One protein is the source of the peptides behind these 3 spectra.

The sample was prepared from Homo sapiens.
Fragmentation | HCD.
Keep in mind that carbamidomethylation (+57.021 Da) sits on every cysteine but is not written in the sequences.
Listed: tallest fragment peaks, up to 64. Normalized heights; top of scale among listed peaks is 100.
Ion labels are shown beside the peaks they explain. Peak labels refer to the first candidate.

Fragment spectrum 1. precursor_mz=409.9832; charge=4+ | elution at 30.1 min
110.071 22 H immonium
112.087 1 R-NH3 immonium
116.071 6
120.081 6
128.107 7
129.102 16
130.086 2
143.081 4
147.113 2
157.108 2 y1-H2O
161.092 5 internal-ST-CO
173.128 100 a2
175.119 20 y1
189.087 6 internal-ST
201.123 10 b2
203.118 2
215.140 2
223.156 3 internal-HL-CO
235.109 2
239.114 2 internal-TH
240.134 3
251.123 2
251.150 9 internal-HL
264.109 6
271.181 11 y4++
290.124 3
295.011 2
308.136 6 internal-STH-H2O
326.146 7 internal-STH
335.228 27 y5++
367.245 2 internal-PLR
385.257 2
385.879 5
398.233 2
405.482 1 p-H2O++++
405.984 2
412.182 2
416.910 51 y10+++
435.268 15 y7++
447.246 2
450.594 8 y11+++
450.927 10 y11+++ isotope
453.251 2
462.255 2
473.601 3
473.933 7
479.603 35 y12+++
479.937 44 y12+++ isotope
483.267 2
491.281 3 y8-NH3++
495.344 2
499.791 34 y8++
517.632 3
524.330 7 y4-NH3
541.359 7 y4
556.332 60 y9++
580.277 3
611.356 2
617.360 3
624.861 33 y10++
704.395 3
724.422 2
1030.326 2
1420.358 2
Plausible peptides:
- SLSTHLEAEKPLRR 0.99

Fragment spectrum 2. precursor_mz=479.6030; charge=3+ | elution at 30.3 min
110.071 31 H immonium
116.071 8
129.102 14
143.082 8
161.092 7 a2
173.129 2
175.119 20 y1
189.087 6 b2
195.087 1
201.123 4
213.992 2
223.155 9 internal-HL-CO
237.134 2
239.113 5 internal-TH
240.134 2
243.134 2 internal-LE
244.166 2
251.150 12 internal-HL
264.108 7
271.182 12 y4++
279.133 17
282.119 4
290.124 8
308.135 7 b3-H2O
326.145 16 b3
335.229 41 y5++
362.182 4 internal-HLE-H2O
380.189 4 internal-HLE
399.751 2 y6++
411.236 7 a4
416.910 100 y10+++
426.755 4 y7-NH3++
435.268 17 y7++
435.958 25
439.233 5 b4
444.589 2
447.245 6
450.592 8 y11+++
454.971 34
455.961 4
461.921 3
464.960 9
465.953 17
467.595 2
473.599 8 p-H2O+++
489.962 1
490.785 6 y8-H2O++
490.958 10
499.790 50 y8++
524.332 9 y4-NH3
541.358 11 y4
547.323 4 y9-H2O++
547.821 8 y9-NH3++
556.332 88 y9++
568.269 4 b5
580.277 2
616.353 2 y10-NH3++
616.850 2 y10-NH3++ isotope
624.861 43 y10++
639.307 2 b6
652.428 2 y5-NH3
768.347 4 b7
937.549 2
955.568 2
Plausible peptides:
- STHLEAEKPLRR 0.99

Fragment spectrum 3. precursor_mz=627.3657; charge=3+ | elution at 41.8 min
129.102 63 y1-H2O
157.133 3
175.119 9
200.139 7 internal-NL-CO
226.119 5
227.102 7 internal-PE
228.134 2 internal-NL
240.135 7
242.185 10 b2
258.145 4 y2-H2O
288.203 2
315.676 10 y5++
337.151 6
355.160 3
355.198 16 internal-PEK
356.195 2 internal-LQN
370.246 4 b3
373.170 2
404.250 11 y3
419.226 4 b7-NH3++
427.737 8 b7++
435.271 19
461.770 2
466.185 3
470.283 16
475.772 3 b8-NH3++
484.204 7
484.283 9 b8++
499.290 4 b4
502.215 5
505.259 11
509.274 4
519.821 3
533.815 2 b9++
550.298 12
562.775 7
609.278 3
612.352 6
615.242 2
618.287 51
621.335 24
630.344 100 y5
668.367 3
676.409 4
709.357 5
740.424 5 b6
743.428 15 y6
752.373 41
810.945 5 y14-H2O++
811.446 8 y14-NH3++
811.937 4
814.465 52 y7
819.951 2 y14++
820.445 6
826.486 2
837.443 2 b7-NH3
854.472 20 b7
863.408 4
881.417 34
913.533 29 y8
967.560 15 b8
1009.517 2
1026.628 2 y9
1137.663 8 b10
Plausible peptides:
- LKQELQNLVAIPEKEK 0.99
Probably co-isolated: EDKEMADFLR, 2+, precursor 627.29. Ions: y1 at 175.119 | y2 at 288.203 | b3 at 373.170 | y3 at 435.271 | b4 at 502.215 | y4 at 550.298 | y5 at 621.335 | y6 at 752.373 | y7 at 881.417 | y8 at 1009.517

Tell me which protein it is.
bMERB domain-containing protein 1 (BMERB1, Q96MC5).

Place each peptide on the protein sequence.
SLSTHLEAEKPLRR (6-19), STHLEAEKPLRR (8-19), LKQELQNLVAIPEKEK (90-105).

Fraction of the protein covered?
The covered part amounts to 30 of 204 residues (15%).